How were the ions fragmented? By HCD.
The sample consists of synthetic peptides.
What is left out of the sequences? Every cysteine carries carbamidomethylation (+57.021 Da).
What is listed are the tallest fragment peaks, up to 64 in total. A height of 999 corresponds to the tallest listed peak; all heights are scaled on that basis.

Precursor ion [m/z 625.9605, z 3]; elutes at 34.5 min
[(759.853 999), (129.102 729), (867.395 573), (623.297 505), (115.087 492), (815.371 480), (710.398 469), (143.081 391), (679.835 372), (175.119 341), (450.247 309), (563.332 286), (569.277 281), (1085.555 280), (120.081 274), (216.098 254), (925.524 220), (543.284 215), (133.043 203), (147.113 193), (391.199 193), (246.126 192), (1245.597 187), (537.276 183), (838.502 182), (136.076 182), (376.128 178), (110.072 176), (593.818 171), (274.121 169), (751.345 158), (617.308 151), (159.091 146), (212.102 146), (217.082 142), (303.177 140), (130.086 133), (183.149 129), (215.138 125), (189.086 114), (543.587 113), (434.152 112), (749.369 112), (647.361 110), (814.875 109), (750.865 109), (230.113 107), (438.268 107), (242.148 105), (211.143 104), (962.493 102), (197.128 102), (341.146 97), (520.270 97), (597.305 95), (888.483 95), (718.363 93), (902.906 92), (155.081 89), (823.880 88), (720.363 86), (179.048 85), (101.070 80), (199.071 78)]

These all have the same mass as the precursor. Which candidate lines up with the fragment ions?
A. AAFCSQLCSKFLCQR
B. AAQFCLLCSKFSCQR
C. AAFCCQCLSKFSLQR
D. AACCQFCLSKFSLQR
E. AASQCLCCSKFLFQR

AASQCLCCSKFLFQR (E).

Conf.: very strong
Labelled peaks: 175.119 -> y(1) | 303.177 -> y(2) | 450.247 -> y(3) | 563.332 -> y(4) | 710.398 -> y(5) | 838.502 -> y(6) | 925.524 -> y(7) | 1085.555 -> y(8) | 543.284 -> y(8)(2+) | 1245.597 -> y(9) | 623.297 -> y(9)(2+) | 679.835 -> y(10)(2+) | 759.853 -> y(11)(2+) | 823.880 -> y(12)(2+) | 867.395 -> y(13)(2+) | 902.906 -> y(14)(2+) | 143.081 -> b(2) | 230.113 -> b(3) | 751.345 -> y(11)-NH3(2+) | 814.875 -> y(12)-H2O(2+) | 815.371 -> y(12)-NH3(2+) | 212.102 -> b(3)-H2O | 341.146 -> b(4)-NH3 | 115.087 -> a(2) | 216.098 -> internal SQ | 246.126 -> internal CL-CO | 274.121 -> internal CL | 376.128 -> internal SQC | 434.152 -> internal CLC | 101.070 -> imm(Q) | 120.081 -> imm(F) | 133.043 -> imm(C(cam))